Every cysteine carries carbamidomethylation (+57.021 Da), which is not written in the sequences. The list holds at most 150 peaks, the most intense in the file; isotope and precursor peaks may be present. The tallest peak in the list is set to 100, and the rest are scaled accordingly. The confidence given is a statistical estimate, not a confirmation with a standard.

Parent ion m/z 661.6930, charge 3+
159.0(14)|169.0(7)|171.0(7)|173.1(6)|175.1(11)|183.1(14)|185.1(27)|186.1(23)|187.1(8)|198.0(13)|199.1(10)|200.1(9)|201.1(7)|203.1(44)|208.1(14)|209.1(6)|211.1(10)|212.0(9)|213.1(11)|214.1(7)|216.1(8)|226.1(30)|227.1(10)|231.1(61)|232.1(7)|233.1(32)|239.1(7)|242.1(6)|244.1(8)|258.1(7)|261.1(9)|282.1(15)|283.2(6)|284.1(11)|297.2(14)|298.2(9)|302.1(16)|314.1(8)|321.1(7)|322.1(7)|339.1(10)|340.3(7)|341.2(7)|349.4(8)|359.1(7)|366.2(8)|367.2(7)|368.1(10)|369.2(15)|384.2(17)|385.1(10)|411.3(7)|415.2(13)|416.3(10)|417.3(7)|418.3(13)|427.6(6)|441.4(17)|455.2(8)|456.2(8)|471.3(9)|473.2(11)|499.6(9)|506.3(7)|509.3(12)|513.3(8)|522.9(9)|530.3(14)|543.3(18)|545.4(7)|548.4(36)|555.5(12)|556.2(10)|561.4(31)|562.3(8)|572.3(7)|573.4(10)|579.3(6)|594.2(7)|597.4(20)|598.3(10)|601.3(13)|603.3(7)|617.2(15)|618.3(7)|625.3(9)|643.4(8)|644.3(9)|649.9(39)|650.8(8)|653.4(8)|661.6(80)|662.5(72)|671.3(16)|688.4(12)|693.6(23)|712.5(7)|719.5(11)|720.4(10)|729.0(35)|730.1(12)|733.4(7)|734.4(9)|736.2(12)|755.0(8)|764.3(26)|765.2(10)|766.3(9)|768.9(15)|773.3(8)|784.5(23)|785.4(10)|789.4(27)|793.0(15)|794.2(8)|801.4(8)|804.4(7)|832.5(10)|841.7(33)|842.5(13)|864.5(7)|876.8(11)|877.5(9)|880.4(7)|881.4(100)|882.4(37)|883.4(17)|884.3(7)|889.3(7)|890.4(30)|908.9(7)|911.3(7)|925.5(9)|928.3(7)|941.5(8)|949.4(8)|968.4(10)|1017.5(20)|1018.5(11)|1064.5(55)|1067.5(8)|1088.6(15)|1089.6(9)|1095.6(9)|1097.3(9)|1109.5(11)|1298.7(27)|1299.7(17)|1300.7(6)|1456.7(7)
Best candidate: TEAPQASPLAK[Label:13C(6)15N(2)]PLQSSSPR[Label:13C(6)15N(4)]
Chance of being right: 99%
Modified residues: a heavy SILAC label on K11 and a heavy SILAC label on R19
Precursor error: +1.0 ppm
Explained intensity: 34%
Bonds covered: 16 of 18
Source protein: MICAL-like protein 2 (MICALL2, Q8IY33)
Location: 488-506
Observed mass: 1982.057 Da
Stretches of unproven order: P12-L13
Identified fragments: y1 = 185.1; a2 = 203.1; b2-H2O = 213.1; b2 = 231.1; y2 = 282.1; b3-H2O = 284.1; b3 = 302.1; y3 = 369.2; y8 2+ = 441.4; y9 2+ = 509.3; y5 = 543.3; y16 3+ = 561.4; y11 2+ = 601.3; y12 2+ = 649.9; y6 = 671.3; y13 2+ = 693.6; y14 2+ = 729.0; b15 2+ or b8-H2O = 764.3; y15 2+ = 793.0; y16 2+ = 841.7; y8-NH3 = 864.5; y8 = 881.4; y8 isotope = 882.4; y18 2+ = 941.5; y9 = 1017.5; y9 isotope = 1018.5; y10 = 1088.6; y10 isotope = 1089.6; y12 = 1298.7; y12 isotope = 1299.7; y14 = 1456.7

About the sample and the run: Sample source (organism): Homo sapiens. The instrument in this experiment was Orbitrap Fusion. Fragment tolerance: 0.5 m/z.